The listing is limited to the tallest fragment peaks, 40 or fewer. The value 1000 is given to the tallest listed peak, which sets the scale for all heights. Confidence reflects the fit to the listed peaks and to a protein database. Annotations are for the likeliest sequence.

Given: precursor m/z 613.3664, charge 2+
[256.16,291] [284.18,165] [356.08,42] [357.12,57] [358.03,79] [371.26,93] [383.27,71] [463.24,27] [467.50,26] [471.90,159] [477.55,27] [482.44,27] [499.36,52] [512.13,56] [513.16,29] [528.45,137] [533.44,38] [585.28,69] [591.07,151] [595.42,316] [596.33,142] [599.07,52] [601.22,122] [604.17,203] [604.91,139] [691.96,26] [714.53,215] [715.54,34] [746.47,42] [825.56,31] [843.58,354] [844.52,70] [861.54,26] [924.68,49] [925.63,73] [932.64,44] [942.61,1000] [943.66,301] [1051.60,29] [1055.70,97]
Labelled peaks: y3 371.26 | y4 499.36 | y6 714.53 | y6^2 358.03 | y7 843.58 | y8 942.61 | y8^2 471.90 | y9 1055.70 | y9^2 528.45 | b2 284.18 | b3 383.27 | b4 512.13 | b9 1051.60 | y4-NH3 482.44 | y7-H2O 825.56 | y8-NH3 925.63 | b5-H2O 595.42 | a5 585.28 | a2 or y2-H2O 256.16 | parent-H2O^2 604.17 | b5-H2O isotope 596.33 | y6 isotope 715.54 | y7 isotope 844.52 | y8 isotope 943.66
Shortlist:
  (cam)-IIVETNKPVR (likely, 65%)
  (cam)-LLVETNKPVR (unlikely, 15%)

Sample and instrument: The sample was sourced from Staphylococcus aureus subsp. aureus str. Newman. Recorded for this sample: strain: Newman; material: cells; medium: chemically defined medium without methionine; treatment: methionine addition after methionine deprivation; dose: 10 mM methionine. The sample was digested using trypsin. Fragment tolerance: 0.5 m/z.